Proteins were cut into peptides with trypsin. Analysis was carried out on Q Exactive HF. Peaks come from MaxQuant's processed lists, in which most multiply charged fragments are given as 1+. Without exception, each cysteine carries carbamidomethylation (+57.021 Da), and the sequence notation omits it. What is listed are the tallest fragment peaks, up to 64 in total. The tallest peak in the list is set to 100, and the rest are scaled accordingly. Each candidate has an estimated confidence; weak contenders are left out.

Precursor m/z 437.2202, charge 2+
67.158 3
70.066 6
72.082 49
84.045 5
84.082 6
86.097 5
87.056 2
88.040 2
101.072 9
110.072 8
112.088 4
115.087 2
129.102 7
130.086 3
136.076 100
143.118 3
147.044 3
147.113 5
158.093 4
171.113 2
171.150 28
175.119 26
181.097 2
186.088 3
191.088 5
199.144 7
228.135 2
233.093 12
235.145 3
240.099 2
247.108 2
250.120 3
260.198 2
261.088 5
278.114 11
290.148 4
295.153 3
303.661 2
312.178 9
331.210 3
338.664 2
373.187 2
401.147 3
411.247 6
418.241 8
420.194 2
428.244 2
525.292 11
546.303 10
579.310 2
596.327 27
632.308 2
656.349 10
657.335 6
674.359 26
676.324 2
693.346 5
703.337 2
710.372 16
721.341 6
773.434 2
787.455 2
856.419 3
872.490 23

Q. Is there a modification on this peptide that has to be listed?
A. None.

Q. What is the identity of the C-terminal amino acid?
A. Arginine, written R.

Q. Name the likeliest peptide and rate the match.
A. YNANVHR (confidence 99%)

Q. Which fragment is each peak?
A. 72.082 [Imm-V], 87.056 [Imm-N], 110.072 [Imm-H], 112.088 [Imm-R-NH3], 136.076 [Imm-Y], 158.093 [y1-NH3], 175.119 [y1], 186.088 [int(NA)], 250.120 [a2], 261.088 [b2-NH3], 278.114 [b2], 295.153 [y2-NH3], 312.178 [y2], 411.247 [y3], 525.292 [y4], 596.327 [y5], 693.346 [y6-NH3], 710.372 [y6]